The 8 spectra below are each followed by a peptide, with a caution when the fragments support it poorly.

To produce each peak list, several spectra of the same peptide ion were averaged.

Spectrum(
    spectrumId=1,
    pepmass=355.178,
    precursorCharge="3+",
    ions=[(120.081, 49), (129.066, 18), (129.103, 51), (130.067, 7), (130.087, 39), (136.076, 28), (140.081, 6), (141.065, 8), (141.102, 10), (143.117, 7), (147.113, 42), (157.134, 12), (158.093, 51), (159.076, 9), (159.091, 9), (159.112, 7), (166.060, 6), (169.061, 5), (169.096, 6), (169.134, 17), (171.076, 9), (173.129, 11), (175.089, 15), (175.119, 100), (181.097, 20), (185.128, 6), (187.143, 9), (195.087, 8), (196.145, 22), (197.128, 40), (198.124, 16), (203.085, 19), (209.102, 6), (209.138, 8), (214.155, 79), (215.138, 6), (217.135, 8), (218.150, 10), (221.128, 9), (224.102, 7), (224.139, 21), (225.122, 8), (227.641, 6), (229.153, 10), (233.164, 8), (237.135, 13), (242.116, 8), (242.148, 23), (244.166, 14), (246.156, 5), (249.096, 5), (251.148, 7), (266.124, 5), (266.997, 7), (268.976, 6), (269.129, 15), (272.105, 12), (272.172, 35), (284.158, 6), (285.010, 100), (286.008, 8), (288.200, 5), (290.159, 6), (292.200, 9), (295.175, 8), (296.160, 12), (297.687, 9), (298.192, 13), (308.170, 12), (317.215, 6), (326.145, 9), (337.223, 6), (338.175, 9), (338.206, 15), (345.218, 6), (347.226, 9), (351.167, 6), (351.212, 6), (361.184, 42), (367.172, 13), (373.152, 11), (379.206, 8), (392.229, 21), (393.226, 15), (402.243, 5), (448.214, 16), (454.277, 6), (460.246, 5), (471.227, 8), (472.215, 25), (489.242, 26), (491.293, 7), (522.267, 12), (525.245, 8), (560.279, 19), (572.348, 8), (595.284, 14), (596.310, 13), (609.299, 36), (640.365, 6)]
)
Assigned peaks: 158.093 y1-NH3, 175.089 a2, 175.119 y1, 181.097 y3(2+), 203.085 b2, 272.105 b3-H2O, 361.184 y3, 373.152 b4-H2O, 471.227 y4-H2O, 472.215 y4-NH3, 489.242 y4, 560.279 y5
Top candidate: MASTLAQGER [very high, 99%]
Matched intensity: 22%
Cleavages seen: 5 of 9
Stretches of unproven order: M1-A2, S3-L5, G8-E9

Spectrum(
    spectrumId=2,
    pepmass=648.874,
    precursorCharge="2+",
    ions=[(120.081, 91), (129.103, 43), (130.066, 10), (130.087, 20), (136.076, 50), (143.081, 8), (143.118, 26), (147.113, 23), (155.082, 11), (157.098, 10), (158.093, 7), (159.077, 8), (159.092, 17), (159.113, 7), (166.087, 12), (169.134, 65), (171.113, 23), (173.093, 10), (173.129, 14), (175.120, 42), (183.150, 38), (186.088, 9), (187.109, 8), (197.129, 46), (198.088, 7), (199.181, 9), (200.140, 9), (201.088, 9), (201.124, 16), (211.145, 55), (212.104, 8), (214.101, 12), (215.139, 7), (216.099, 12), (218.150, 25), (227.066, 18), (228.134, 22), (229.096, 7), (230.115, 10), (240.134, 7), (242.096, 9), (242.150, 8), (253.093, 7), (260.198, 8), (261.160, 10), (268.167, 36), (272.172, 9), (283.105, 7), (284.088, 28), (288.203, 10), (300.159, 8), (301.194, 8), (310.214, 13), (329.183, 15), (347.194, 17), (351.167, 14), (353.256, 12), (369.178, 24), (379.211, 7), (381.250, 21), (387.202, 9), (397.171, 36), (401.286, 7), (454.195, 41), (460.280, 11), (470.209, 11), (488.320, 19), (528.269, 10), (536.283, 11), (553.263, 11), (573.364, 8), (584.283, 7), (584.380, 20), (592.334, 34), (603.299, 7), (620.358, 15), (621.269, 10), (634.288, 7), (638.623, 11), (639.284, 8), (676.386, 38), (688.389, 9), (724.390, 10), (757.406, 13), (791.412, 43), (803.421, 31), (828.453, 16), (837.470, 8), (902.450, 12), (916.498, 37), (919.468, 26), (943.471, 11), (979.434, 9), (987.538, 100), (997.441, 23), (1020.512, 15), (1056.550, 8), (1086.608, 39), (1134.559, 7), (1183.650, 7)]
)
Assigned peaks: 129.103 y1-H2O, 130.087 y1-NH3, 147.113 y1, 183.150 a2, 200.140 y2-H2O, 201.124 y2-NH3, 211.145 b2, 218.150 y2, 268.167 int. PVA, 300.159 int. AID, 310.214 b3, 329.183 y3-H2O, 347.194 y3, 353.256 a4, 381.250 b4, 460.280 y4, 573.364 y5, 592.334 y11(2+), 688.389 y6, 724.390 b7, 803.421 y7, 837.470 b8, 916.498 y8, 987.538 y9, 1086.608 y10, 1183.650 y11
Top candidate: LPVAIDDIIEAK [very high, 99%]
Matched intensity: 35%
Cleavages seen: 11 of 11
Stretches of unproven order: none

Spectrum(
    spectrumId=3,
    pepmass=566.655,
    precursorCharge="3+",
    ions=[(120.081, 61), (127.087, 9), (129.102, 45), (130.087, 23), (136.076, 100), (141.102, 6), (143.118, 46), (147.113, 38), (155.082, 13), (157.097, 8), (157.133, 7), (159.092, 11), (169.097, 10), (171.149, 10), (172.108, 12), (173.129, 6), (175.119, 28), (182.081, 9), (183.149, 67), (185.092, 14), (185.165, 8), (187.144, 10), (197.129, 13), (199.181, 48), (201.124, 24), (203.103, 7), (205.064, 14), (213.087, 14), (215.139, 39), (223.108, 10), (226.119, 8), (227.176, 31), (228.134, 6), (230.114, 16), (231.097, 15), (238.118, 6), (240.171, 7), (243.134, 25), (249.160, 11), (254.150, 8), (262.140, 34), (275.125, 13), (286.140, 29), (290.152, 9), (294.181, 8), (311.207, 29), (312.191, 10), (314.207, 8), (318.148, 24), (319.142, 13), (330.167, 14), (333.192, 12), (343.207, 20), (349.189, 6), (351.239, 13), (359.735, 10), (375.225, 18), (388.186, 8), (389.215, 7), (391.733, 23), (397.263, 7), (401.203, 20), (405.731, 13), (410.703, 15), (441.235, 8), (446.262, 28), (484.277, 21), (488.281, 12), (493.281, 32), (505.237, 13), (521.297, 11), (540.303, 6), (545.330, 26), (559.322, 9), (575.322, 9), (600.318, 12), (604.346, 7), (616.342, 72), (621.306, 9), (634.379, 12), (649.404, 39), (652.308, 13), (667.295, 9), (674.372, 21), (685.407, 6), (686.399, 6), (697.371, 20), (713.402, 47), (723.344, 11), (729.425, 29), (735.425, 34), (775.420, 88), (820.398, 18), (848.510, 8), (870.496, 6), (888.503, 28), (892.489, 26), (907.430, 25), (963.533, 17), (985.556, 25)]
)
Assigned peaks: 129.102 y1-H2O, 130.087 y1-NH3, 147.113 y1, 205.064 b2, 254.150 b3-CH4SO, 262.140 y2, 290.152 a3, 294.181 int. PLT-H2O, 312.191 int. PLT, 318.148 b3, 330.167 int. TEV, 375.225 y3, 401.203 int. TEVA, 405.731 b8(2+), 441.235 int. PLTE, 446.262 y4, 484.277 y9-H2O(2+), 493.281 y9(2+), 540.303 int. PLTEV, 545.330 y5, 600.318 b6, 649.404 b7-CH4SO, 674.372 y6, 685.407 a7, 713.402 b7, 775.420 y7, 870.496 y8-H2O, 888.503 y8, 985.556 y9
Top candidate: M(+15.99)GLKPGIPLTEVAIDK [very high, 99%]
Matched intensity: 34%
Cleavages seen: 12 of 15
Stretches of unproven order: M1-G2, K4-G6

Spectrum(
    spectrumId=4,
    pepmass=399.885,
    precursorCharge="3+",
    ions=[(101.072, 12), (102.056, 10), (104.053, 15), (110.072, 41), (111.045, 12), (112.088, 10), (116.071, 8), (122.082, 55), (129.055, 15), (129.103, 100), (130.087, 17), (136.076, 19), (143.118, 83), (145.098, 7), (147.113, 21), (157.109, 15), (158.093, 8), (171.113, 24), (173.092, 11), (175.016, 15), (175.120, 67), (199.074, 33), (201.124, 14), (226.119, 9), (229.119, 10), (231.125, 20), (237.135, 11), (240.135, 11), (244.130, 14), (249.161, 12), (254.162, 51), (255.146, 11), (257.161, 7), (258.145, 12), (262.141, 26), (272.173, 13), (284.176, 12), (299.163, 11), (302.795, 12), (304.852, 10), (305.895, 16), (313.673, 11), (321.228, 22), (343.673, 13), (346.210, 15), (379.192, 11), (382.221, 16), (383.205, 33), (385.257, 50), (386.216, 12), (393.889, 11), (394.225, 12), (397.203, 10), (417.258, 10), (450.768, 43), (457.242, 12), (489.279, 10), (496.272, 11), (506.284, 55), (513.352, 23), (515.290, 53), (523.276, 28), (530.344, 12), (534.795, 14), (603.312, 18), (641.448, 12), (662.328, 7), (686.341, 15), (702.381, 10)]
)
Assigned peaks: 101.072 imm Q, 102.056 imm E, 104.053 imm M, 110.072 imm H, 129.103 y1-H2O, 130.087 y1-NH3, 147.113 y1, 257.161 y2-H2O, 258.145 y2-NH3, 346.210 y3, 379.192 b3-H2O, 397.203 b3, 457.242 y4-NH3, 496.272 b4, 603.312 y5, 702.381 y6
Top candidate: MKHVVEQAQK [very high, 99%]
Matched intensity: 22%
Cleavages seen: 5 of 9
Stretches of unproven order: M1-H3, E6-Q7, A8-Q9

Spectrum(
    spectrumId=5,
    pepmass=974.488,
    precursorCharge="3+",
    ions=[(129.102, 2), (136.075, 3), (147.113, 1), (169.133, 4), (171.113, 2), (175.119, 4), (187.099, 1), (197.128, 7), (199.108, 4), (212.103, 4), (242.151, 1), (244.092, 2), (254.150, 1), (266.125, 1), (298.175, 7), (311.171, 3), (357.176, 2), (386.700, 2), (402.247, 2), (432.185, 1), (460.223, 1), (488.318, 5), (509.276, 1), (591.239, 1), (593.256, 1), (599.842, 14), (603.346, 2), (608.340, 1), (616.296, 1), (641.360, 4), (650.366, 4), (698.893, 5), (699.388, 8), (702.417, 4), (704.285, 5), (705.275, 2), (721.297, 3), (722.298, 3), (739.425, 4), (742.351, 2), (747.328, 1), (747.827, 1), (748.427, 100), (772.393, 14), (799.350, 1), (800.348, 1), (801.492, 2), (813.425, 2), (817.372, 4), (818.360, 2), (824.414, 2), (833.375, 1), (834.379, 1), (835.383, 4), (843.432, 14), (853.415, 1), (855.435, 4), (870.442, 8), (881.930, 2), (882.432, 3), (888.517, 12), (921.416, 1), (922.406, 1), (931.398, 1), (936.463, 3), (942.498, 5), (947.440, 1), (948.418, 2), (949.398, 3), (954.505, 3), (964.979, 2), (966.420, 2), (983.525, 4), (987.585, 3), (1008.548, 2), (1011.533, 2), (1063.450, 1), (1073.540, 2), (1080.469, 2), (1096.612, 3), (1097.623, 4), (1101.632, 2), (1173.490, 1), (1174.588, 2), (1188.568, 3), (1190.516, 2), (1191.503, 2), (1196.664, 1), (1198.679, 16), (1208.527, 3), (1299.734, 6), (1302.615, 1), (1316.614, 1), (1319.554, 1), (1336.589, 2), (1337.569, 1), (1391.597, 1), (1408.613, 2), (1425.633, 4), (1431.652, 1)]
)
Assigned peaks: 197.128 b2-H2O, 432.185 y3, 721.297 y6, 739.425 b8-CH4SO, 747.328 y13(2+), 747.827 y13(2+) 13C, 834.379 y7, 921.416 y8, 922.406 y8 13C
Top candidate: LTLSGM(+15.99)LAEAIRRISNEESISAMFEH [low, 60%]

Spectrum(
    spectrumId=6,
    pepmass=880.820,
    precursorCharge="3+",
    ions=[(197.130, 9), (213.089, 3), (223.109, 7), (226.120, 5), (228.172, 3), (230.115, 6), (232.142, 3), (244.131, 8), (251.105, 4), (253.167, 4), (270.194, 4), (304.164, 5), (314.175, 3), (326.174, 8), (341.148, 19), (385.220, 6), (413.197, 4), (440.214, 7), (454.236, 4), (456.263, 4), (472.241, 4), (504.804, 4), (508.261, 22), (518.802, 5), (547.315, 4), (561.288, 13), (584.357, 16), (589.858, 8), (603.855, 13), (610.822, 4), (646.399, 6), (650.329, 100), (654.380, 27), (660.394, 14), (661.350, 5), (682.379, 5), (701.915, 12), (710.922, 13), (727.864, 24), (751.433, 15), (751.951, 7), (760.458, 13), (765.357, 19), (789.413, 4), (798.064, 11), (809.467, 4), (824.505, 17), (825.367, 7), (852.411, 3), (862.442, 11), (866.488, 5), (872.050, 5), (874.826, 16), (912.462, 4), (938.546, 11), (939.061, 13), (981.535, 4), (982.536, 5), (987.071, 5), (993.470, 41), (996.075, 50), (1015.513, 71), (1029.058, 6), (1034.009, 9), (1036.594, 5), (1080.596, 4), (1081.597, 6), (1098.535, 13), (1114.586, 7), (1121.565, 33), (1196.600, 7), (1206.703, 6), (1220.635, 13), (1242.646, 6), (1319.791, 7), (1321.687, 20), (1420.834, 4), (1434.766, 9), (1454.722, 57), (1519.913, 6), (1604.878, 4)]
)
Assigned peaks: 213.089 int. DP, 226.120 int. PQ, 228.172 int. VK, 232.142 y2, 253.167 b2-NH3, 270.194 b2, 385.220 b3, 456.263 b4, 472.241 int. KLDD, 518.802 b10(2+), 547.315 b11(2+), 561.288 y10(2+), 584.357 b5, 603.855 b12(2+), 610.822 y11(2+), 650.329 y6, 660.394 b13(2+), 661.350 y12(2+), 701.915 b14-H2O(2+), 710.922 b14(2+), 751.951 b15-NH3(2+), 760.458 b15(2+), 765.357 y7, 809.467 b7, 824.505 b16(2+), 866.488 b8, 872.050 b17-H2O(2+), 874.826 precursor-H2O(3+), 987.071 b19-H2O(2+), 993.470 y9, 996.075 b19(2+), 1029.058 y20(2+), 1036.594 b10, 1121.565 y10, 1206.703 b12, 1220.635 y11, 1319.791 b13, 1321.687 y12, 1420.834 b14, 1434.766 y13, 1519.913 b15, 1604.878 y15
Top candidate: LRDAKPQGGIGLLTVKLDDPTGYGR [very high, 99%]
Matched intensity: 54%
Cleavages seen: 16 of 24
Stretches of unproven order: L1-R2, P6-Q7, G9-I10, L17-D18, P20-Y23, G24-R25

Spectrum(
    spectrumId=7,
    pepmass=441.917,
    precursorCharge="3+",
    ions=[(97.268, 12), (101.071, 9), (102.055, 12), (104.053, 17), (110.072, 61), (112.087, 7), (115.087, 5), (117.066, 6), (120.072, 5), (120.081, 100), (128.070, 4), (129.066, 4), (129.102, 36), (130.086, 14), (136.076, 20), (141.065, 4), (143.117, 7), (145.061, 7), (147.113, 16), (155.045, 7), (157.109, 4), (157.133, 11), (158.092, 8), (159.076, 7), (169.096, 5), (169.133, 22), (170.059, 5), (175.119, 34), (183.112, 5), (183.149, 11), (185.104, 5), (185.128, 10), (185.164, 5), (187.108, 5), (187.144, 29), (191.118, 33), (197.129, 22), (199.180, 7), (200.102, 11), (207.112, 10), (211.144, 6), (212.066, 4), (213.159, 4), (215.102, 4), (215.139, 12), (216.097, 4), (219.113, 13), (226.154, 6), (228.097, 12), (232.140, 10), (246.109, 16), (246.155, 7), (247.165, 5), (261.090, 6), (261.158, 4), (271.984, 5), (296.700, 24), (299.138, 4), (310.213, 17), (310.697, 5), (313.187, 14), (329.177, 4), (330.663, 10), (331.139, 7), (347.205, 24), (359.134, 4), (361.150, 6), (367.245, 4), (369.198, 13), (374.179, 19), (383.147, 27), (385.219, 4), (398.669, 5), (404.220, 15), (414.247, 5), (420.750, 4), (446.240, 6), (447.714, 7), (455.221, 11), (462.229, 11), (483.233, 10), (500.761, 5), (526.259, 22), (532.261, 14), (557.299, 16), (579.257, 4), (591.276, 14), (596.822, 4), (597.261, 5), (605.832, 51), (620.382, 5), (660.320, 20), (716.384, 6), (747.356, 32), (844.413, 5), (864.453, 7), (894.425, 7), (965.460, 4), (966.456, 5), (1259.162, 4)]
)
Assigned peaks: 102.055 imm E, 112.087 imm R-NH3, 157.109 y1-H2O, 158.092 y1-NH3, 175.119 y1, 183.149 a2, 211.144 b2, 246.155 y2, 347.205 y3, 367.245 b7(2+), 404.220 y11(3+), 462.229 y4, 500.761 y9(2+), 557.299 y10(2+), 591.276 y5, 596.822 y11-H2O(2+), 605.832 y11(2+), 844.413 y8
Top candidate: LPLRGPVEN(+0.98)TAR [very high, 99%]
Matched intensity: 20%
Cleavages seen: 9 of 11
Stretches of unproven order: G5-V7

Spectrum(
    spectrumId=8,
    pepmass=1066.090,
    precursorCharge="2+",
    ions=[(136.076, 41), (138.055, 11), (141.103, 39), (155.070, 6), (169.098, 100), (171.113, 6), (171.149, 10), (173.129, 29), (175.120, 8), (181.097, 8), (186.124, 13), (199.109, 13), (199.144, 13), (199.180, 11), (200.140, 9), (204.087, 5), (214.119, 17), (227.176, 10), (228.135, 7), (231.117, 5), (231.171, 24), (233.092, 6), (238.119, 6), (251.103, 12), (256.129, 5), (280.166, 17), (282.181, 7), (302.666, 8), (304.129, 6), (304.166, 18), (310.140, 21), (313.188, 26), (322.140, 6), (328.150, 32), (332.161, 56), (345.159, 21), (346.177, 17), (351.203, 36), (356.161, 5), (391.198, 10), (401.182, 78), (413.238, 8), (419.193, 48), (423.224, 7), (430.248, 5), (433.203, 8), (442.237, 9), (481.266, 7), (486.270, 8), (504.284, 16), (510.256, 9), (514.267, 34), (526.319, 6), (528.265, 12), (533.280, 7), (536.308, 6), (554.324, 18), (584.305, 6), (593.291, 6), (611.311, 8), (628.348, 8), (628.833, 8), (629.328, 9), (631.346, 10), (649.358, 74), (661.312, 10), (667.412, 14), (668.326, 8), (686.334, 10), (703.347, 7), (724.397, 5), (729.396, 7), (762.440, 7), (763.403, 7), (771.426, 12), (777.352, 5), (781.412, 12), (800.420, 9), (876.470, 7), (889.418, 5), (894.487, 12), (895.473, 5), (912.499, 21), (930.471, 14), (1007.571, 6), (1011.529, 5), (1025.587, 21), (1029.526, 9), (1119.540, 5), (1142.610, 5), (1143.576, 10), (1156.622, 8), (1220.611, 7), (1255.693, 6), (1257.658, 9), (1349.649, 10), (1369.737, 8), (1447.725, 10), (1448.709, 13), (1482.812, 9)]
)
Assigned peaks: 136.076 imm Y, 199.180 a2, 227.176 b2, 231.171 y2, 282.181 int. IPA, 304.129 int. AYS-H2O, 310.140 int. PTE-H2O, 322.140 int. AYS, 328.150 int. PTE, 332.161 int. PAY, 345.159 int. MVN, 419.193 int. PAYS, 481.266 y4, 526.319 a5, 528.265 int. PTELS, 536.308 b5-H2O, 554.324 b5, 631.346 y6-H2O, 649.358 y6, 667.412 b6, 762.440 y7, 876.470 y8, 894.487 b9-H2O, 912.499 b9, 1007.571 b10-H2O, 1025.587 b10, 1156.622 b11, 1255.693 b12, 1369.737 b13, 1447.725 y14-NH3, 1448.709 y14-NH3 13C, 1482.812 b14
Top candidate: LLPTELSTGIMVNIPAYSLV [very high, 99%]
Matched intensity: 39%
Cleavages seen: 11 of 19
Stretches of unproven order: P3-E5, S7-G9, P15-A16, Y17-S18, L19-V20

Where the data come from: The analysed material came from Escherichia coli. These are HCD spectra.